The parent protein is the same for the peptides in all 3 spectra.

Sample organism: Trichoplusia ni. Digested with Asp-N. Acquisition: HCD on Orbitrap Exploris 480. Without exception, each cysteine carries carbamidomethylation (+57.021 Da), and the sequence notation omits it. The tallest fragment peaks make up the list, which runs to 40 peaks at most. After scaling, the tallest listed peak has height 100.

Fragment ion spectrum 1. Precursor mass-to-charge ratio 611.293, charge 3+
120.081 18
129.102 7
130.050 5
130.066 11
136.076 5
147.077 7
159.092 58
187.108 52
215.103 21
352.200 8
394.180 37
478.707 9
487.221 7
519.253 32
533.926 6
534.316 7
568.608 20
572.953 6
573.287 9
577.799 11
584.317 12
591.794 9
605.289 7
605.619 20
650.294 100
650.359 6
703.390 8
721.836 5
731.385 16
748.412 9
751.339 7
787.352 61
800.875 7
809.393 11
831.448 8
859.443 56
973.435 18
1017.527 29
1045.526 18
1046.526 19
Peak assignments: y1 at 147.077, y4 at 519.253, y5 at 650.294, y6 at 787.352, y6++ at 394.180, y7 at 973.435, y7++ at 487.221, y12++ at 809.393, y13+++ at 572.953, b2 at 215.103, b5 at 584.317, b6 at 731.385, b7 at 859.443, b8 at 1045.526, b9++ at 591.794, b11++ at 721.836, y1-NH3 at 130.050, y7-NH3++ at 478.707, y11-NH3++ at 751.339, y12-NH3++ at 800.875, a2 at 187.108, a6 at 703.390, a7 at 831.448, a8 at 1017.527, prec-H2O+++ at 605.289, prec-NH3+++ at 605.619, imm(F) at 120.081, imm(W) at 159.092, y13+++ M+1 at 573.287, b8 M+1 at 1046.526
Top hit: DVVRNFQWHMERSQ (0.99)

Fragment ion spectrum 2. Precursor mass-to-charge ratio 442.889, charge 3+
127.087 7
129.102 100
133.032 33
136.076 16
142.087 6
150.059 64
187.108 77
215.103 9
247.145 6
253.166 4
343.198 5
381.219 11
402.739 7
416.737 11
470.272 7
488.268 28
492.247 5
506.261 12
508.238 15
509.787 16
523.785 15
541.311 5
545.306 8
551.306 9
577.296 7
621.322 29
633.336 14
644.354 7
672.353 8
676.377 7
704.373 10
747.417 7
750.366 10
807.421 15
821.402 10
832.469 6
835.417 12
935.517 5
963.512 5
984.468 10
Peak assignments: y1 at 150.059, y4 at 508.238, y5 at 621.322, y6 at 750.366, y7 at 821.402, y8 at 984.468, b2 at 215.103, b3 at 343.198, b4 at 506.261, b5 at 577.296, b8++ at 488.268, b9++ at 523.785, a2 at 187.108, int AELR at 470.272, int KYAE at 492.247, imm(Y) at 136.076
Top hit: DVKYAELRAMM (0.99)

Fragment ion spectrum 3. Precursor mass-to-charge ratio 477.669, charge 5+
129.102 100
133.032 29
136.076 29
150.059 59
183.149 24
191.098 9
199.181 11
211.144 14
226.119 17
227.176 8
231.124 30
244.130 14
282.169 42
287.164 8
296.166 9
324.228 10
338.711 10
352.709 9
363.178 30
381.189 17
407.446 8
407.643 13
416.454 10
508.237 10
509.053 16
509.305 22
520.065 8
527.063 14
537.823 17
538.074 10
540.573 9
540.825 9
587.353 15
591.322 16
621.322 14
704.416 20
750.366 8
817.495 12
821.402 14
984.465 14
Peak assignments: y1 at 150.059, y4 at 508.237, y5 at 621.322, y6 at 750.366, y7 at 821.402, y8 at 984.465, b2 at 244.130, b3 at 381.189, b3++ at 191.098, b5 at 591.322, b5++ at 296.166, b6 at 704.416, b6++ at 352.709, b7 at 817.495, b10++ at 587.353, b2-H2O at 226.119, b3-H2O at 363.178, b5-H2O++ at 287.164, int PI-CO at 183.149, int II-CO at 199.181, int PI at 211.144, int II at 227.176, int PII at 324.228, imm(Y) at 136.076
Top hit: DKHPIIILKDVKYAELRAMM (0.99)

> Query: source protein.
Longitudinals lacking protein-like isoform X1 (LOC113498135, A0A7E5VZW9).

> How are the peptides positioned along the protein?
DKHPIIILKDVKYAELRAMM (66-85), DVKYAELRAMM (75-85), DVVRNFQWHMERSQ (224-237).

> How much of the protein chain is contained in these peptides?
Residue count: 34 covered of 492 total (7%).